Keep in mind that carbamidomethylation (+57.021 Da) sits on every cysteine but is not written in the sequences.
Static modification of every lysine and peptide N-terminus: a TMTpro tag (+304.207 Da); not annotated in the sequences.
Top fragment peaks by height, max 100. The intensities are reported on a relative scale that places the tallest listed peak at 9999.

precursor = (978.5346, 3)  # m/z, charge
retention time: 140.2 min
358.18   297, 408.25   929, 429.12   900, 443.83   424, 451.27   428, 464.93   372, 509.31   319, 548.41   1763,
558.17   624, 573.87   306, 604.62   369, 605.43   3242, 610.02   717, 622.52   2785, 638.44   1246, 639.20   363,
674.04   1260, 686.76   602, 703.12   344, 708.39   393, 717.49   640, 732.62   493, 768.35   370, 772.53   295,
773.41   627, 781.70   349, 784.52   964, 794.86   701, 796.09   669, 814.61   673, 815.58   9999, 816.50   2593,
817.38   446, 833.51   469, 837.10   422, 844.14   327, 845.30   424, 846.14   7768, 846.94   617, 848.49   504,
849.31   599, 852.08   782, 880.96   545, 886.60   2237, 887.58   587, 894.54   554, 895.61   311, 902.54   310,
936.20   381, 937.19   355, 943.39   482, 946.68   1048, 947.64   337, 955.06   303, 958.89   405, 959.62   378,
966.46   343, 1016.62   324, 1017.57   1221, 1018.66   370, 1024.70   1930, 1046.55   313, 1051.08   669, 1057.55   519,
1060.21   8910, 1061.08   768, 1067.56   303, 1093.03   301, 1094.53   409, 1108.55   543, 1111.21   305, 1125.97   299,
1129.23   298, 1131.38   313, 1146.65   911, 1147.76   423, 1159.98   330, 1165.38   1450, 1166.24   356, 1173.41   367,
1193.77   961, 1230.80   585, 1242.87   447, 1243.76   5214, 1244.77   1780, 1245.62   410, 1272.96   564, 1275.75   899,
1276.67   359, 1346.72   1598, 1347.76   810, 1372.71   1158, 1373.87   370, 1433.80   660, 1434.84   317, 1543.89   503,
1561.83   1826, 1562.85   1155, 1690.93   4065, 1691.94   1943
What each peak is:
mz,ion
451.27,y1
548.41,y2
605.43,y3
815.58,y5
408.25,y5++
886.60,y6
443.83,y6++
1243.76,y9
622.52,y9++
1372.71,y10
732.62,b4
833.51,b5
946.68,b6
1275.75,b9
638.44,b9++
1346.72,b10
674.04,b10++
1433.80,b11
717.49,b11++
1561.83,b12
1690.93,b13
846.14,b13++
1024.70,b16++
1060.21,b17++
1108.55,b18++
1165.38,b19++
1193.77,b20++
1543.89,b12-H2O
1017.57,y7 or b7
1146.65,y8 or b8
887.58,y6 isotope
947.64,b6 isotope
1244.77,y9 isotope
1276.67,b9 isotope
1347.76,b10 isotope
1373.87,y10 isotope
1434.84,b11 isotope
1562.85,b12 isotope
1691.94,b13 isotope
Best candidate: NVTLTLAEEASQEPEMAPLGPK
Match confidence: 99%
Modified residues: only the fixed ones
Formula: C116[13C]14H215N27[15N]4O42S
Calculated mass: 2932.5713 Da
Precursor mass error: +3.6 ppm
Matched intensity: 71%
Bond coverage: 14 of 21
Organism: Homo sapiens
Observed mass: 2932.582 Da

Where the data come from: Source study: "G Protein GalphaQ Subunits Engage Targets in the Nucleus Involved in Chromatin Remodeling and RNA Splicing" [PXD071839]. Species sampled: Homo sapiens. Recorded for this sample: strain: HEK293A; material: cells; extract: streptavidin pulldown of biotinylated proteins; multiplexed conditions: Galphaq(Q209L)-TurboID, Galphaq(wild type)-TurboID, TurboID-CaaX control. enzyme=trypsin. Tandem mass spectra were obtained on Orbitrap Fusion by means of CID fragmentation. Low-resolution MS/MS; allow 0.5 m/z on fragment masses.